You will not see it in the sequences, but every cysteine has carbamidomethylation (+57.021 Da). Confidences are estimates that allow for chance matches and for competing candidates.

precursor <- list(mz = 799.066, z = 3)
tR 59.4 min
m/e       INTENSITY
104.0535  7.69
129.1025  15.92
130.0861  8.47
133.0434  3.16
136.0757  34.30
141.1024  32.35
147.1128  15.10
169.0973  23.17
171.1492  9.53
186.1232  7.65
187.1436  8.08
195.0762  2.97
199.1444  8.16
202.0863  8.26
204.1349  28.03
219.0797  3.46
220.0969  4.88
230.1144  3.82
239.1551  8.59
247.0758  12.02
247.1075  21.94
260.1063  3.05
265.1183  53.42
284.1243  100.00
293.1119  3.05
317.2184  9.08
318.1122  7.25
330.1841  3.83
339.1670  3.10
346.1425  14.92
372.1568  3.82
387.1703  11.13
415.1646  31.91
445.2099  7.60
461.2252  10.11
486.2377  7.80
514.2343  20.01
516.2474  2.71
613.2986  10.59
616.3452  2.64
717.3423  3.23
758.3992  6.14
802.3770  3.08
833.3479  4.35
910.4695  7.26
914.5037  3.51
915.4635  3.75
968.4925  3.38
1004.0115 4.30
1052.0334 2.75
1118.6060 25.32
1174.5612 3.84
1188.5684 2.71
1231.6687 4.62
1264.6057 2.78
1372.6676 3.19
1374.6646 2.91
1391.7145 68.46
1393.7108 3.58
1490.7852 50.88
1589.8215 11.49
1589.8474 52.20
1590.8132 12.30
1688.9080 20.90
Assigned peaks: 147.1128 is y1; 204.1349 is y2; 317.2184 is y3; 758.3992 is y7; 914.5037 is y8; 1118.6060 is y10; 1231.6687 is y11; 616.3452 is y11++; 1391.7145 is y12; 1490.7852 is y13; 1589.8474 is y14; 1688.9080 is y15; 910.4695 is y16++; 1052.0334 is y19++; 293.1119 is b2; 129.1025 is y1-H2O; 130.0861 is y1-NH3; 186.1232 is y2-H2O; 1374.6646 is y12-NH3; 372.1568 is b3-H2O; 265.1183 is a2; 141.1024 is int(PA-CO); 169.0973 is int(PA); 171.1492 is int(VV-CO); 199.1444 is int(VV); 219.0797 is int(DM-CO); 247.0758 is int(DM); 260.1063 is int(VC); 284.1243 is int(PAD); 318.1122 is int(ADM); 330.1841 is int(MVV); 346.1425 is int(DMV); 415.1646 is int(PADM); 445.2099 is int(DMVV); 514.2343 is int(PADMV); 613.2986 is int(PADMVV); 104.0535 is Imm-M; 133.0434 is Imm-C(cam); 136.0757 is Imm-Y
Top candidate: EYPADMVVVCIGFRPNTELGK, 99%
Modified residues: only the fixed ones
Elemental formula: C106H167N27O32S2
Matched intensity: 82%
Cleavages seen: 13 of 20
Source protein: NADH oxidase (TPE_0842, S5ZYX1)
Residues: 244-264
Order taken from the database: E1-Y2, P3-D5, G12-F13, P15-E18

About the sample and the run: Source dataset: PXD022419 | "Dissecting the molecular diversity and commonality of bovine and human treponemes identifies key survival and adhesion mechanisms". Recorded for this sample: organism: Treponema pedis; material: cell pellet. enzyme=trypsin. Acquired on Q Exactive.